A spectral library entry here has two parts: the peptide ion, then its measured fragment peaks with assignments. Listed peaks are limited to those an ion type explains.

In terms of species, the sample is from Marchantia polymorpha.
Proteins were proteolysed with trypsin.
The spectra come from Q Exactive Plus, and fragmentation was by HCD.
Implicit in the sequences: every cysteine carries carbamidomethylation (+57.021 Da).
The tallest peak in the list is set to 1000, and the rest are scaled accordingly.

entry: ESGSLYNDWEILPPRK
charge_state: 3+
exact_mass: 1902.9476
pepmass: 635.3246
mz: [102.055, 129.102, 130.086, 136.075, 147.112, 159.091, 189.086, 199.070, 249.162, 343.123, 393.137, 400.264, 497.318, 545.196, 610.401, 715.871, 723.484, 772.414, 852.530, 1038.610, 1267.683]
I: [142, 123, 79, 247, 147, 265, 101, 120, 113, 193, 71, 64, 1000, 76, 291, 198, 216, 66, 169, 68, 56]
ann: ["a1", "y1-H2O", "y1-NH3", "imm Y", "y1", "imm W", "a2", "b2-H2O", "y4++", "b4-H2O", "internal YND", "y3", "y4", "internal NDWE", "y5", "y11++", "y6", "y12++", "y7", "y8", "y10"]
How sure: firm, 99%

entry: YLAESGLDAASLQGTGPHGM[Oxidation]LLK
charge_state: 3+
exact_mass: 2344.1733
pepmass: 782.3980
mz: [129.102, 130.086, 136.075, 147.112, 157.133, 173.092, 185.128, 201.086, 249.159, 260.197, 277.154, 288.117, 314.170, 345.139, 348.191, 373.169, 477.233, 577.337, 634.345, 677.860, 713.385, 748.897, 774.407, 804.474, 806.407, 811.452, 862.949, 863.452, 868.467, 891.459, 902.981, 926.467, 934.977, 962.544, 969.518, 990.496, 999.507, 1003.017, 1026.023, 1026.533, 1035.020, 1137.568, 1154.598, 1267.673, 1290.711, 1354.715, 1425.754]
I: [70, 38, 778, 88, 46, 48, 63, 126, 1000, 35, 625, 58, 36, 46, 181, 51, 49, 87, 44, 82, 86, 93, 39, 44, 120, 55, 37, 43, 111, 89, 59, 43, 152, 89, 43, 46, 72, 70, 41, 254, 190, 77, 92, 62, 46, 119, 49]
ann: ["y1-H2O", "y1-NH3", "imm Y", "y1", "internal LA-CO", "internal AE-CO", "internal LA", "internal AE", "a2", "y2", "b2", "internal AES", "internal LAE", "internal AESG", "b3", "internal SGLD", "b4", "y5", "y12++", "y13++", "y14++", "y15++", "y16-CH4SO++", "y8-CH4SO", "y16++", "y7", "y17++", "y17++ iso1", "y8", "y18++", "y19-CH4SO++", "y19-NH3++", "y19++", "y10-CH4SO", "y9", "y20-H2O++", "y20++", "y21-CH4SO++", "y21-H2O++", "y10", "y21++", "y11-NH3", "y11", "y12", "y13-CH4SO", "y13", "y14"]
How sure: firm, 99%

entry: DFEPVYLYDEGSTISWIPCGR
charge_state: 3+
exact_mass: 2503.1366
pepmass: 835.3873
mz: [102.055, 120.080, 136.075, 159.091, 169.133, 175.118, 197.128, 201.123, 227.102, 232.140, 235.107, 245.114, 246.123, 249.123, 249.159, 258.090, 263.101, 274.118, 277.117, 277.154, 279.097, 301.657, 302.095, 360.190, 387.200, 408.139, 472.197, 473.275, 489.222, 588.263, 602.306, 636.341, 788.383, 864.407, 875.415, 988.496, 1027.477, 1176.570, 1233.598, 1362.640, 1477.673, 1640.726]
I: [40, 67, 75, 268, 103, 43, 92, 19, 20, 29, 466, 108, 22, 16, 24, 24, 306, 71, 18, 26, 20, 16, 23, 115, 16, 17, 58, 57, 1000, 43, 246, 40, 243, 82, 524, 93, 33, 17, 42, 18, 23, 23]
ann: ["imm E", "imm F", "imm Y", "imm W", "internal PV-CO", "y1", "internal PV", "internal IS", "internal EP", "y2", "a2", "y4++", "internal SW-CO", "internal FE-CO", "internal YL-CO", "internal PC", "b2", "internal SW", "internal FE", "internal YL", "internal YD", "y5++", "internal DEG", "internal PVY", "internal ISW", "internal YDE", "y4-NH3", "internal PVYL", "y4", "b5", "y5", "internal PVYLY", "y6", "b7", "y7", "y8", "b8", "y10", "y11", "y12", "y13", "y14"]
How sure: firm, 99%

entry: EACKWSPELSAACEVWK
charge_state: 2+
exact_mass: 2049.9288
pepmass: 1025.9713
mz: [129.102, 130.086, 133.043, 147.113, 159.091, 289.132, 315.181, 316.165, 333.124, 333.191, 343.106, 361.117, 389.148, 432.260, 471.201, 475.211, 489.213, 561.301, 562.245, 630.291, 647.299, 657.280, 675.290, 721.332, 734.329, 744.311, 762.322, 792.370, 845.913, 863.402, 917.413, 925.929, 926.431, 950.438, 1016.966, 1063.513, 1101.504, 1192.561, 1289.617, 1330.596, 1376.649, 1562.726, 1718.743]
I: [521, 74, 328, 149, 173, 546, 58, 47, 46, 467, 245, 435, 44, 113, 84, 47, 165, 63, 59, 50, 131, 333, 401, 145, 49, 190, 488, 147, 130, 111, 46, 114, 150, 260, 406, 102, 95, 59, 1000, 46, 852, 535, 73]
ann: ["y1-H2O", "y1-NH3", "imm C(cam)", "y1", "imm W", "internal CK", "y2-H2O", "y2-NH3", "a3", "y2", "b3-H2O", "b3", "internal CEV", "y3", "b4-H2O", "internal CKW", "b4", "y4", "internal CKWS", "b11++", "a5", "b5-H2O", "b5", "y5", "a6", "b6-H2O", "b6", "y6", "y14++", "y7", "y15-NH3++", "y15++", "y15++ iso1", "y8", "p-H2O++", "y9", "b9", "y10", "y11", "b12", "y12", "y13", "b15"]
How sure: firm, 99%

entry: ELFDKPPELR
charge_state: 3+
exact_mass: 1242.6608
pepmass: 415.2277
mz: [102.055, 120.081, 175.119, 215.138, 225.123, 244.129, 263.102, 288.201, 306.178, 334.519, 361.715, 370.225, 417.245, 427.739, 501.274, 514.297, 611.350, 739.439]
I: [99, 909, 166, 246, 63, 140, 52, 207, 372, 60, 29, 171, 67, 131, 184, 252, 1000, 87]
ann: ["a1", "imm F", "y1", "a2", "b2-H2O", "internal DK", "internal FD", "y2", "y5++", "y8+++", "y6-NH3++", "y6++", "y3", "y7++", "y8++", "y4", "y5", "y6"]
How sure: firm, 99%

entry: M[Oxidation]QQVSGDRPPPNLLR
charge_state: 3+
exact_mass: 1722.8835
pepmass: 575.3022
mz: [101.071, 117.066, 145.060, 158.092, 175.118, 212.102, 259.074, 276.101, 340.160, 404.159, 481.797, 553.967, 567.822, 569.623, 611.336, 660.870, 715.893, 716.389, 724.901, 780.413, 788.936, 806.483]
I: [139, 79, 102, 95, 513, 110, 69, 211, 132, 123, 198, 121, 230, 64, 1000, 752, 63, 156, 722, 229, 124, 189]
ann: ["imm Q", "internal SG-CO", "internal SG", "y1-NH3", "y1", "b2-CH4SO", "b2-NH3", "b2", "b3-CH4SO", "b3", "y8++", "p-CH4SO+++", "y10++", "p-NH3+++", "y11++", "y12++", "y13-H2O++", "y13-NH3++", "y13++", "y14-NH3++", "y14++", "y7"]
How sure: firm, 99%